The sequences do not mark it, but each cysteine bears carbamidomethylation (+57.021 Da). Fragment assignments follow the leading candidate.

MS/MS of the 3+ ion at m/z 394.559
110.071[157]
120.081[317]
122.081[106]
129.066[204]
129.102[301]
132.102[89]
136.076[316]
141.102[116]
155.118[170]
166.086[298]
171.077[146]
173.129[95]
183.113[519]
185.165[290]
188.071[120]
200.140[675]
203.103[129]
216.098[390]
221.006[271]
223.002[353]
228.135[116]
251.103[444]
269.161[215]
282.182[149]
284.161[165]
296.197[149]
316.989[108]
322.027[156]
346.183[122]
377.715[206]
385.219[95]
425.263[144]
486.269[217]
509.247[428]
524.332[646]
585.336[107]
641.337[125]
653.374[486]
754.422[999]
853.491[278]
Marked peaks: 132.102 y1, 269.161 y2, 425.263 y3, 524.332 y4, 653.374 y5, 754.422 y6, 377.715 y6^2+, 853.491 y7, 216.098 b2, 385.219 internal EVR, 486.269 internal TEVR, 110.071 imm(H)
Sequence: TNIVTEVRHL
Chance of being right: 99%
Monoisotopic mass: 1180.6564 Da | Matched intensity: 38% | Bonds covered: 8 of 9 | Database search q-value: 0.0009 | Protein match: Pre-rRNA-processing protein Ipi1 N-terminal domain-containing protein (CELE_Y48A6C.4, Q9XWK5) | Stretches of unproven order: T1-N2

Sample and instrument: Sample origin: Caenorhabditis elegans. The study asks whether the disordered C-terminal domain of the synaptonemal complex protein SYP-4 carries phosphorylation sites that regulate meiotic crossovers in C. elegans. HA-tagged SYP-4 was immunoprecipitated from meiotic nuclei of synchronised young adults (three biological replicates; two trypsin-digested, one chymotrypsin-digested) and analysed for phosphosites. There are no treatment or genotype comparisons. The sample: strain: syp-4::ha(ie29); gfp::cosa-1(meIs8); genotype: HA-tagged SYP-4, GFP-tagged COSA-1; material: meiotic nuclei from germline; time: young adult (48 hours after L1); medium: peptone-enriched nematode growth medium with E. coli OP50; treatment: bait: anti-HA antibody (SYP-4::HA); extract: anti-HA immunoprecipitation, in-gel digestion. The proteins had been digested by chymotrypsin.